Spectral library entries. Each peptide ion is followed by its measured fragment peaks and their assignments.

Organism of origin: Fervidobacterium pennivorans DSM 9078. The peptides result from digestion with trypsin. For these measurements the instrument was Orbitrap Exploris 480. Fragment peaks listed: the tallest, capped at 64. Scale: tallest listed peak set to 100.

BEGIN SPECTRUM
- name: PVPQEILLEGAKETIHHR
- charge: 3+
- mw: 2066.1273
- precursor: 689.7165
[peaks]
m/z: 120.08 | I: 11
m/z: 129.10 | I: 17
m/z: 136.08 | I: 6
m/z: 169.13 | I: 100 [a2]
m/z: 175.12 | I: 20 [y1]
m/z: 183.15 | I: 4
m/z: 197.13 | I: 33 [b2]
m/z: 198.12 | I: 11 [int(PQ-CO)]
m/z: 199.18 | I: 16 [int(IL-CO)]
m/z: 215.14 | I: 4 [int(TI)]
m/z: 226.12 | I: 36 [int(PQ)]
m/z: 226.53 | I: 12
m/z: 226.57 | I: 19
m/z: 227.17 | I: 7 [int(IL)]
m/z: 243.13 | I: 6 [int(EI)]
m/z: 284.20 | I: 5
m/z: 312.18 | I: 9 [y2]
m/z: 355.16 | I: 29 [int(PQE)]
m/z: 356.22 | I: 4 [int(EIL)]
m/z: 371.19 | I: 3 [int(QEI)]
m/z: 440.25 | I: 6
m/z: 449.24 | I: 10 [y3]
m/z: 460.76 | I: 3 [y7 2+]
m/z: 468.25 | I: 20 [int(PQEI)]
m/z: 524.79 | I: 9 [y9 2+]
m/z: 553.33 | I: 3
m/z: 562.32 | I: 3 [y4]
m/z: 563.32 | I: 4
m/z: 580.31 | I: 3 [y10-H2O 2+]
m/z: 581.33 | I: 12 [int(PQEIL)]
m/z: 585.99 | I: 4
m/z: 586.31 | I: 5
m/z: 589.31 | I: 6 [y10 2+]
m/z: 613.00 | I: 3
m/z: 618.67 | I: 14
m/z: 624.34 | I: 52 [y16 3+]
m/z: 624.81 | I: 3
m/z: 645.85 | I: 9 [y11 2+]
m/z: 663.36 | I: 10 [y5]
m/z: 694.41 | I: 4 [int(PQEILL)]
m/z: 702.39 | I: 13 [y12 2+]
m/z: 710.37 | I: 3
m/z: 758.94 | I: 16 [y13 2+]
m/z: 792.41 | I: 18 [y6]
m/z: 814.45 | I: 5 [y14-H2O 2+]
m/z: 823.45 | I: 41 [y14 2+]
m/z: 854.42 | I: 3
m/z: 878.48 | I: 4 [b16 2+]
m/z: 878.97 | I: 14 [y15-NH3 2+]
m/z: 887.48 | I: 22 [y15 2+]
m/z: 920.51 | I: 10 [y7]
m/z: 927.01 | I: 4 [y16-H2O 2+]
m/z: 927.50 | I: 6 [y16-NH3 2+]
m/z: 936.01 | I: 64 [y16 2+]
m/z: 982.47 | I: 10
m/z: 983.49 | I: 6
m/z: 986.02 | I: 3
m/z: 991.54 | I: 3 [y8]
m/z: 1048.56 | I: 25 [y9]
m/z: 1151.45 | I: 3
m/z: 1177.61 | I: 20 [y10]
m/z: 1290.69 | I: 19 [y11]
m/z: 1403.78 | I: 12 [y12]
m/z: 1645.90 | I: 3 [y14]
END SPECTRUM
Confidence: 0.99

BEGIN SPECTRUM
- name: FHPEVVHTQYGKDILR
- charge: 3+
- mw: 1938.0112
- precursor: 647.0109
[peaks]
m/z: 120.08 | I: 9 [imm F]
m/z: 129.10 | I: 19
m/z: 133.06 | I: 4
m/z: 136.08 | I: 13 [imm Y]
m/z: 147.11 | I: 4
m/z: 166.06 | I: 33
m/z: 175.12 | I: 15 [y1]
m/z: 187.14 | I: 6
m/z: 199.11 | I: 7 [int(PE-CO)]
m/z: 212.12 | I: 10
m/z: 215.14 | I: 31
m/z: 226.56 | I: 7
m/z: 227.10 | I: 23 [int(PE)]
m/z: 228.13 | I: 8
m/z: 230.11 | I: 7 [int(TQ)]
m/z: 240.09 | I: 4
m/z: 251.10 | I: 7
m/z: 257.14 | I: 36 [a2]
m/z: 258.11 | I: 4
m/z: 263.11 | I: 37
m/z: 268.11 | I: 39
m/z: 285.13 | I: 100 [b2]
m/z: 326.17 | I: 24 [int(PEV)]
m/z: 357.18 | I: 7
m/z: 383.20 | I: 4
m/z: 397.24 | I: 4
m/z: 401.20 | I: 7
m/z: 401.29 | I: 12 [y3]
m/z: 425.24 | I: 10 [int(PEVV)]
m/z: 503.30 | I: 4
m/z: 516.32 | I: 3
m/z: 518.27 | I: 11
m/z: 534.30 | I: 6
m/z: 547.30 | I: 4 [y9 2+]
m/z: 562.30 | I: 8 [int(PEVVH)]
m/z: 596.30 | I: 4
m/z: 597.98 | I: 3 [y15 3+]
m/z: 598.32 | I: 4 [y15 3+ 13C]
m/z: 606.83 | I: 6 [y10-H2O 2+]
m/z: 615.83 | I: 12 [y10 2+]
m/z: 629.31 | I: 5
m/z: 637.81 | I: 7
m/z: 638.31 | I: 17
m/z: 660.30 | I: 10
m/z: 665.37 | I: 6 [y11 2+]
m/z: 679.34 | I: 6
m/z: 701.43 | I: 10 [y6]
m/z: 714.90 | I: 7 [y12 2+]
m/z: 779.42 | I: 3 [y13 2+]
m/z: 791.41 | I: 3
m/z: 807.43 | I: 5
m/z: 818.94 | I: 14 [y14-H2O 2+]
m/z: 819.44 | I: 16 [y14-H2O 2+ 13C]
m/z: 823.36 | I: 6
m/z: 827.95 | I: 62 [y14 2+]
m/z: 864.49 | I: 16 [y7]
m/z: 938.47 | I: 4
m/z: 992.55 | I: 13 [y8]
m/z: 1035.53 | I: 19
m/z: 1079.52 | I: 8
m/z: 1093.60 | I: 27 [y9]
m/z: 1213.64 | I: 3 [y10-NH3]
m/z: 1230.66 | I: 27 [y10]
m/z: 1329.72 | I: 7 [y11]
END SPECTRUM
Confidence: 0.99

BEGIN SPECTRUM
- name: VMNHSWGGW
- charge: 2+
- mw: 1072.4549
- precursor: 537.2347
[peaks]
m/z: 120.08 | I: 10
m/z: 129.10 | I: 10
m/z: 130.07 | I: 18
m/z: 132.08 | I: 11
m/z: 136.08 | I: 5
m/z: 141.10 | I: 2
m/z: 146.06 | I: 6
m/z: 147.11 | I: 3
m/z: 155.12 | I: 23
m/z: 159.09 | I: 50 [imm W]
m/z: 175.12 | I: 4
m/z: 187.09 | I: 6 [y1-H2O]
m/z: 187.11 | I: 3
m/z: 188.07 | I: 100
m/z: 200.14 | I: 3
m/z: 203.12 | I: 19 [a2]
m/z: 205.10 | I: 54 [y1]
m/z: 207.09 | I: 2 [int(HS-H2O)]
m/z: 216.11 | I: 9
m/z: 224.11 | I: 5 [int(NH-CO)]
m/z: 225.10 | I: 4 [int(HS)]
m/z: 226.56 | I: 13
m/z: 231.12 | I: 4 [b2]
m/z: 235.08 | I: 2
m/z: 244.11 | I: 7 [y2-H2O]
m/z: 252.11 | I: 11 [int(NH)]
m/z: 262.12 | I: 26 [y2]
m/z: 274.12 | I: 2 [int(SW)]
m/z: 299.06 | I: 3
m/z: 319.14 | I: 4 [y3]
m/z: 339.14 | I: 6 [int(NHS)]
m/z: 383.15 | I: 4 [int(MNH)]
m/z: 454.22 | I: 9 [a4]
m/z: 470.18 | I: 5 [int(MNHS)]
m/z: 482.22 | I: 6 [b4]
m/z: 507.21 | I: 3
m/z: 524.22 | I: 2
m/z: 525.22 | I: 3 [int(NHSW)]
m/z: 541.25 | I: 4 [a5]
m/z: 551.24 | I: 5 [b5-H2O]
m/z: 552.23 | I: 3
m/z: 569.25 | I: 10 [b5]
m/z: 638.25 | I: 3
m/z: 639.26 | I: 3
m/z: 683.29 | I: 3
m/z: 713.28 | I: 2
m/z: 727.34 | I: 3 [a6]
m/z: 729.32 | I: 3 [y6]
m/z: 737.32 | I: 3 [b6-H2O]
m/z: 755.33 | I: 4 [b6]
m/z: 770.30 | I: 4
m/z: 794.34 | I: 5 [b7-H2O]
m/z: 812.35 | I: 5 [b7]
m/z: 826.35 | I: 2
m/z: 841.38 | I: 4 [a8]
m/z: 842.36 | I: 2
m/z: 843.35 | I: 5 [y7]
m/z: 844.37 | I: 3
m/z: 851.37 | I: 4 [b8-H2O]
m/z: 852.36 | I: 4
m/z: 869.37 | I: 10 [b8]
m/z: 957.39 | I: 2
m/z: 974.38 | I: 5
m/z: 975.40 | I: 3
END SPECTRUM
Confidence: 0.99

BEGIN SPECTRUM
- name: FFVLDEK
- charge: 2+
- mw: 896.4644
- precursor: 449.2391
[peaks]
m/z: 120.08 | I: 100 [imm F]
m/z: 129.10 | I: 12 [y1-H2O]
m/z: 130.09 | I: 5 [y1-NH3]
m/z: 136.08 | I: 1
m/z: 147.11 | I: 10 [y1]
m/z: 155.08 | I: 1
m/z: 157.10 | I: 1
m/z: 159.09 | I: 3
m/z: 162.09 | I: 9
m/z: 185.16 | I: 2 [int(VL-CO)]
m/z: 189.10 | I: 1
m/z: 207.11 | I: 24
m/z: 213.16 | I: 2 [int(VL)]
m/z: 219.15 | I: 2 [int(FV-CO)]
m/z: 226.54 | I: 5
m/z: 226.57 | I: 2
m/z: 229.12 | I: 1 [int(LD)]
m/z: 235.11 | I: 7
m/z: 240.13 | I: 1
m/z: 245.08 | I: 1 [int(DE)]
m/z: 247.14 | I: 2 [int(FV)]
m/z: 258.14 | I: 7 [y2-H2O]
m/z: 267.15 | I: 17 [a2]
m/z: 270.11 | I: 11
m/z: 272.12 | I: 2
m/z: 276.15 | I: 8 [y2]
m/z: 294.18 | I: 5
m/z: 295.14 | I: 5 [b2]
m/z: 328.19 | I: 2 [int(VLD)]
m/z: 331.68 | I: 19
m/z: 341.18 | I: 7
m/z: 369.18 | I: 8
m/z: 391.18 | I: 7 [y3]
m/z: 393.25 | I: 3
m/z: 488.25 | I: 4
m/z: 504.27 | I: 6 [y4]
m/z: 508.27 | I: 2
m/z: 516.25 | I: 3
m/z: 565.30 | I: 10
m/z: 603.33 | I: 13 [y5]
m/z: 662.35 | I: 20
m/z: 749.38 | I: 3
m/z: 750.40 | I: 7 [y6]
END SPECTRUM
Confidence: 0.99

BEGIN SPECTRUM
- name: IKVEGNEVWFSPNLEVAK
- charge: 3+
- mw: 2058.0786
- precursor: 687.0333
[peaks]
m/z: 120.08 | I: 89 [imm F]
m/z: 129.10 | I: 71 [y1-H2O]
m/z: 130.07 | I: 19
m/z: 130.09 | I: 8 [y1-NH3]
m/z: 132.08 | I: 6
m/z: 136.08 | I: 17
m/z: 147.11 | I: 19 [y1]
m/z: 155.08 | I: 12
m/z: 159.09 | I: 100 [imm W]
m/z: 170.06 | I: 7
m/z: 175.12 | I: 10
m/z: 185.16 | I: 6
m/z: 187.09 | I: 13
m/z: 207.11 | I: 6 [int(FS-CO)]
m/z: 212.10 | I: 11 [int(PN)]
m/z: 215.14 | I: 6 [int(LE-CO)]
m/z: 218.15 | I: 6 [y2]
m/z: 226.56 | I: 10
m/z: 235.11 | I: 6 [int(FS)]
m/z: 242.19 | I: 10 [b2]
m/z: 243.13 | I: 6 [int(LE)]
m/z: 253.13 | I: 7
m/z: 254.15 | I: 15
m/z: 278.15 | I: 8
m/z: 306.16 | I: 6
m/z: 310.15 | I: 8
m/z: 317.22 | I: 6 [y3]
m/z: 325.19 | I: 7 [int(PNL)]
m/z: 385.72 | I: 24 [y7 2+]
m/z: 389.21 | I: 6
m/z: 409.22 | I: 5
m/z: 410.17 | I: 12
m/z: 417.21 | I: 11
m/z: 425.22 | I: 9
m/z: 429.25 | I: 5 [y8 2+]
m/z: 446.26 | I: 7 [y4]
m/z: 454.23 | I: 13 [int(PNLE)]
m/z: 529.22 | I: 6
m/z: 541.26 | I: 10
m/z: 553.30 | I: 7 [int(PNLEV)]
m/z: 559.35 | I: 6 [y5]
m/z: 623.30 | I: 19
m/z: 624.31 | I: 11
m/z: 640.32 | I: 7
m/z: 673.39 | I: 11 [y6]
m/z: 752.39 | I: 5 [b7-H2O]
m/z: 753.39 | I: 8
m/z: 756.39 | I: 6
m/z: 770.43 | I: 72 [y7]
m/z: 800.50 | I: 6
m/z: 841.48 | I: 6 [a8]
m/z: 852.45 | I: 8 [b8-NH3]
m/z: 856.53 | I: 25
m/z: 857.50 | I: 67
m/z: 858.49 | I: 29
m/z: 859.48 | I: 7
m/z: 869.47 | I: 35 [b8]
m/z: 902.48 | I: 7
m/z: 949.53 | I: 14
m/z: 956.63 | I: 6
m/z: 1004.54 | I: 31 [y9]
m/z: 1055.55 | I: 14 [b9]
m/z: 1119.66 | I: 11
m/z: 1190.62 | I: 17 [y10]
END SPECTRUM
Confidence: 0.99